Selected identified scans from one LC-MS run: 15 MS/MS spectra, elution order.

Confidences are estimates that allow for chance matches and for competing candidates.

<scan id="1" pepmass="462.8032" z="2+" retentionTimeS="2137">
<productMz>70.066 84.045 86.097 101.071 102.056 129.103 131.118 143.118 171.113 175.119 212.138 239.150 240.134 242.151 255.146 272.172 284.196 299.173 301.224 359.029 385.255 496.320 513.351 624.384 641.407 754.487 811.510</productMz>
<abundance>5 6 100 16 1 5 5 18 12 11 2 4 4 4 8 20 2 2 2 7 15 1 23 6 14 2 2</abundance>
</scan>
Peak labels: 70.066 (imm. P); 84.045 (imm. Q-NH3); 86.097 (imm. L/I); 101.071 (imm. Q); 143.118 (a2); 171.113 (b2); 175.119 (y1); 242.151 (internal-LQ); 255.146 (y2-NH3); 272.172 (y2); 284.196 (b3); 299.173 (internal-GLQ); 385.255 (y3); 496.320 (y4-NH3); 513.351 (y4); 624.384 (y5-NH3); 641.407 (y5); 754.487 (y6); 811.510 (y7)
Best match: LGLQKLPR (99%)
Cleavages seen: 7 of 7
Precursor neutral mass: 923.592 Da

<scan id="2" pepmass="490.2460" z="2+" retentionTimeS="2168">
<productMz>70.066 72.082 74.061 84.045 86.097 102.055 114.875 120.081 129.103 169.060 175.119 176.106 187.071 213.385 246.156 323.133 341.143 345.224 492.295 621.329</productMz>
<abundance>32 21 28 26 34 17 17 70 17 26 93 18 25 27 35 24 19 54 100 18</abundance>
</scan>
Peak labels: 72.082 (imm. V); 74.061 (imm. T); 84.045 (imm. E-H2O); 102.055 (a1); 120.081 (imm. F); 169.060 (b2-H2O); 175.119 (y1); 187.071 (b2); 246.156 (y2); 341.143 (b4-H2O); 345.224 (y3); 492.295 (y4); 621.329 (y5)
Best match: EGATEFVAR (99%)
Cleavages seen: 6 of 8
Precursor neutral mass: 978.477 Da

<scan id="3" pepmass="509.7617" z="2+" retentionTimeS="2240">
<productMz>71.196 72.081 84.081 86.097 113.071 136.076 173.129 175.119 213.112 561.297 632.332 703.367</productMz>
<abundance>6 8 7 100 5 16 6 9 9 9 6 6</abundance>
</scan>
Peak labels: 86.097 (imm. L/I); 175.119 (y1); 561.297 (y5); 632.332 (y6); 703.367 (y7)
Best match: SDIAAGISER (90%)
Cleavages seen: 4 of 9
Precursor neutral mass: 1017.509 Da

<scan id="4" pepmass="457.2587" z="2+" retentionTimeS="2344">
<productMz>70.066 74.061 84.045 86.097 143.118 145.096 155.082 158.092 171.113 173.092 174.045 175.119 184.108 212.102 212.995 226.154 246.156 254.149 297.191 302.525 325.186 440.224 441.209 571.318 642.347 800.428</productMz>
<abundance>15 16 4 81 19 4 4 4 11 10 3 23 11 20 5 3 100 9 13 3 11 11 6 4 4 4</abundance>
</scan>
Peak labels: 70.066 (imm. P); 74.061 (imm. T); 86.097 (imm. L/I); 143.118 (a2); 145.096 (internal-TA-CO); 155.082 (internal-TA-H2O); 158.092 (y1-NH3); 171.113 (b2); 173.092 (internal-TA); 175.119 (y1); 246.156 (y2); 254.149 (b3-H2O); 325.186 (b4-H2O); 440.224 (y4-H2O); 441.209 (y4-NH3); 571.318 (y5); 642.347 (y6); 800.428 (y8)
Best match: LGTALPDAR (99%)
Cleavages seen: 6 of 8
Precursor neutral mass: 912.503 Da

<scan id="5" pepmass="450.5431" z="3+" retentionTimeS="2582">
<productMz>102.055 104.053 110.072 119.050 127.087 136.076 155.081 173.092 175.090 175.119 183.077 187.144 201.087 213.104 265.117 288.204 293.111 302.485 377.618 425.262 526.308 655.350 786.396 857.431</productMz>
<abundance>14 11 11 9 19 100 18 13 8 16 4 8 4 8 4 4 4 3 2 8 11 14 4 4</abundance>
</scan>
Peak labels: 102.055 (a1); 104.053 (imm. M); 110.072 (imm. H); 136.076 (imm. Y); 173.092 (a2); 175.119 (y1); 183.077 (b2-H2O); 201.087 (b2); 265.117 (internal-YE-CO); 288.204 (y2); 293.111 (internal-YE); 425.262 (y3); 526.308 (y4); 655.350 (y5); 786.396 (y6); 857.431 (y7)
Best match: EAYEAMETHLR (99%)
Cleavages seen: 8 of 10
Precursor neutral mass: 1348.607 Da

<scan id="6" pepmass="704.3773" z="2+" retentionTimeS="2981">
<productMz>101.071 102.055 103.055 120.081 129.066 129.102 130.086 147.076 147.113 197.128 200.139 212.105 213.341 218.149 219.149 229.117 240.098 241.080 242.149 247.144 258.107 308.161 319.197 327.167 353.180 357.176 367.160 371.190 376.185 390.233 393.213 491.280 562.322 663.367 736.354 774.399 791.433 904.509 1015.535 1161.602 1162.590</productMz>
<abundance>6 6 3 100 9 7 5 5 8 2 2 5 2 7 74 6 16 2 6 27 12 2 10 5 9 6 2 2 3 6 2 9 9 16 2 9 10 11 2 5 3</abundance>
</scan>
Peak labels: 101.071 (imm. Q); 102.055 (imm. E); 120.081 (imm. F); 129.102 (y1-H2O); 130.086 (y1-NH3); 147.113 (y1); 200.139 (y2-H2O); 218.149 (y2); 219.149 (a2); 229.117 (internal-VE); 240.098 (internal-EQ-H2O); 242.149 (internal-QL); 247.144 (b2); 258.107 (internal-EQ); 319.197 (y3); 353.180 (internal-EQL-H2O); 357.176 (internal-VEQ); 371.190 (internal-EQL); 376.185 (b3); 390.233 (y4); 491.280 (y5); 562.322 (y6); 663.367 (y7); 774.399 (y8-NH3); 791.433 (y8); 904.509 (y9); 1015.535 (y10-NH3); 1161.602 (y11)
Best match: FVEQLQTATATAK (99%)
Cleavages seen: 11 of 12
Precursor neutral mass: 1406.740 Da

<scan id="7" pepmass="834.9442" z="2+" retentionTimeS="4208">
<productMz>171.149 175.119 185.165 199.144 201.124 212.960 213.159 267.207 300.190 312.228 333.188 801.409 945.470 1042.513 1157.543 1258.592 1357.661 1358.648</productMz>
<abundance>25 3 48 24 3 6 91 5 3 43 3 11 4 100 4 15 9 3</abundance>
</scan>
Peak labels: 171.149 (internal-VV-CO); 175.119 (y1); 185.165 (a2); 199.144 (internal-VV); 201.124 (internal-VT); 213.159 (b2); 300.190 (internal-VVT); 312.228 (b3); 333.188 (y3); 801.409 (y7); 945.470 (y9); 1042.513 (y10); 1157.543 (y11); 1258.592 (y12); 1357.661 (y13)
Best match: IVVVTDPGSPLEESAR (99%)
Cleavages seen: 9 of 15
Precursor neutral mass: 1667.874 Da

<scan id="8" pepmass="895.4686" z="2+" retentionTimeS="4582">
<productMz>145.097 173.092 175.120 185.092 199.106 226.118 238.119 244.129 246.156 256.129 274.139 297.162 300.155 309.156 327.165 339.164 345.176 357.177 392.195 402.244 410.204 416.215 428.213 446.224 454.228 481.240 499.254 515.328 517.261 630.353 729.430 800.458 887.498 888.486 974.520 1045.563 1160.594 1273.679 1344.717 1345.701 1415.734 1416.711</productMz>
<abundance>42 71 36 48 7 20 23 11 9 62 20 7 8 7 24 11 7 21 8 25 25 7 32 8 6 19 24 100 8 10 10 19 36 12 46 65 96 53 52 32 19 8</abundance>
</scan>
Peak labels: 145.097 (a2); 173.092 (b2); 175.120 (y1); 226.118 (internal-TAA-H2O); 244.129 (internal-TAA); 246.156 (y2); 256.129 (b3-H2O); 274.139 (b3); 300.155 (internal-ALD); 345.176 (internal-ATTA); 357.177 (b4-H2O); 402.244 (y4); 428.213 (b5-H2O); 446.224 (b5); 499.254 (b6-H2O); 515.328 (y5); 517.261 (b6); 630.353 (b7); 729.430 (y7); 800.458 (y8); 887.498 (y9); 974.520 (y10); 1045.563 (y11); 1160.594 (b13); 1273.679 (y13); 1344.717 (y14); 1415.734 (y15)
Best match: TATTAALDASSAVDLGVAR (99%)
Cleavages seen: 16 of 18
Precursor neutral mass: 1788.923 Da

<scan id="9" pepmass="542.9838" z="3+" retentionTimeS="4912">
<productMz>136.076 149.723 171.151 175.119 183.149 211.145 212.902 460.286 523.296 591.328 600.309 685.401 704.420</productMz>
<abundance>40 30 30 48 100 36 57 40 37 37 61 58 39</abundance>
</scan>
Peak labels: 175.119 (y1); 460.286 (y4); 591.328 (y5); 600.309 (b6); 704.420 (y6)
Best match: VRAESGIPIIMLTAR (90%)
Cleavages seen: 5 of 14
Precursor neutral mass: 1625.930 Da

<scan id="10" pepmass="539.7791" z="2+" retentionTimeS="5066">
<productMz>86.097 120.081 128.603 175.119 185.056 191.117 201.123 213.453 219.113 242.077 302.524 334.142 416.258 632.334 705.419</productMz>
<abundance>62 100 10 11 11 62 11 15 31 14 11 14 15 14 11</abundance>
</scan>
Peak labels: 86.097 (imm. L/I); 120.081 (imm. F); 175.119 (y1); 191.117 (a2); 219.113 (b2); 334.142 (b3); 416.258 (y4); 632.334 (y6)
Best match: AFDLTDALGR (99%)
Cleavages seen: 5 of 9
Precursor neutral mass: 1077.544 Da

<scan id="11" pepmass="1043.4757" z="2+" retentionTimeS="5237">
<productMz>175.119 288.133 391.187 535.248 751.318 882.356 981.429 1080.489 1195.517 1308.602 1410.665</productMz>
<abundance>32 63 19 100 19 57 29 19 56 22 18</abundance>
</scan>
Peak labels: 175.119 (y1); 288.133 (b3-H2O); 391.187 (y3); 535.248 (y5); 751.318 (y7); 882.356 (y8); 981.429 (y9); 1080.489 (y10); 1195.517 (y11); 1308.602 (y12)
Best match: GTFADANTIDVVMTDGSSER (90%)
Cleavages seen: 9 of 19
Precursor neutral mass: 2084.937 Da

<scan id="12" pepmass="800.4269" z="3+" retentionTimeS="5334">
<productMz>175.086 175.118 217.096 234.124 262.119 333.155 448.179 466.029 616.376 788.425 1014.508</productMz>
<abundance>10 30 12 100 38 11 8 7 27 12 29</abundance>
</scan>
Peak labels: 175.118 (y1); 234.124 (a2); 262.119 (b2); 333.155 (b3); 448.179 (b4); 616.376 (y6); 788.425 (y8); 1014.508 (y10)
Best match: NFADVVVNRLEKPEGDAASLVR (90%)
Cleavages seen: 7 of 21
Precursor neutral mass: 2398.259 Da

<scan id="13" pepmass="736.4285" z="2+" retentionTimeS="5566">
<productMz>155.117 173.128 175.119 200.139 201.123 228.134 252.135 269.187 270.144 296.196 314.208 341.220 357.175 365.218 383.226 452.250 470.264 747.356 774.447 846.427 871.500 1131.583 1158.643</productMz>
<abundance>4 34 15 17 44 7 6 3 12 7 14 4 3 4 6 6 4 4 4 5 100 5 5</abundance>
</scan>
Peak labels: 173.128 (a2); 175.119 (y1); 201.123 (b2); 296.196 (b3-H2O); 314.208 (b3); 383.226 (b4-H2O); 470.264 (b5-H2O); 774.447 (y8); 871.500 (y9); 1158.643 (y12)
Best match: SLLSSIPGAAVTSIR (90%)
Cleavages seen: 5 of 14
Precursor neutral mass: 1470.842 Da

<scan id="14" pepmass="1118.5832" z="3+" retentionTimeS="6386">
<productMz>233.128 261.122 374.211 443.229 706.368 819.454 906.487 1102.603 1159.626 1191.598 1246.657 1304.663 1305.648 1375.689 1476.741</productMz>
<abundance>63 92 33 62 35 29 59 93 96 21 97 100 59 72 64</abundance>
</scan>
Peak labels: 233.128 (internal-PY-CO); 261.122 (internal-PY); 706.368 (y6); 819.454 (y7); 906.487 (y8); 1102.603 (y10); 1159.626 (y11); 1246.657 (y12); 1304.663 (b13); 1375.689 (y13); 1476.741 (y14)
Best match: KELSSSASTSVNLPYLSLTESGPVSLSETITR (90%)
Cleavages seen: 9 of 31
Precursor neutral mass: 3352.728 Da

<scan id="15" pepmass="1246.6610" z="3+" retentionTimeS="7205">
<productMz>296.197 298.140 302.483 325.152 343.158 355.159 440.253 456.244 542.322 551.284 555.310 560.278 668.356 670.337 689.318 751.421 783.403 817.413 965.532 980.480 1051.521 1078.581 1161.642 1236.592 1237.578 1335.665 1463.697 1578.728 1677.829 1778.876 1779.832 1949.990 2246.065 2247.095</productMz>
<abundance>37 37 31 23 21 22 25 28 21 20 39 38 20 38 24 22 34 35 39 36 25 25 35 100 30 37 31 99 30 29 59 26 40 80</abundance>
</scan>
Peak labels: 296.197 (b3); 298.140 (internal-PAE); 343.158 (internal-VDQ); 355.159 (internal-PAEG); 456.244 (internal-PTGSI); 555.310 (internal-PTGSIV); 560.278 (y6); 689.318 (y7); 751.421 (b8); 817.413 (y8); 965.532 (b10); 980.480 (y9); 1051.521 (y10); 1161.642 (b12-H2O); 1236.592 (y12); 1335.665 (y13); 1463.697 (y14); 1578.728 (y15); 1677.829 (y16); 1778.876 (y17); 2246.065 (y22)
Best match: VPVPTGSIVDLTIVTPAEGLTVDQVNAAYKEAAADGR (90%)
Cleavages seen: 15 of 36
Precursor neutral mass: 3736.961 Da

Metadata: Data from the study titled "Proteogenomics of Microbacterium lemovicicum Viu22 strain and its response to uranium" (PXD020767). The sample analysed here came from Microbacterium sp. LEw-1055. The protease here was trypsin. The peptides were measured on Q Exactive HF.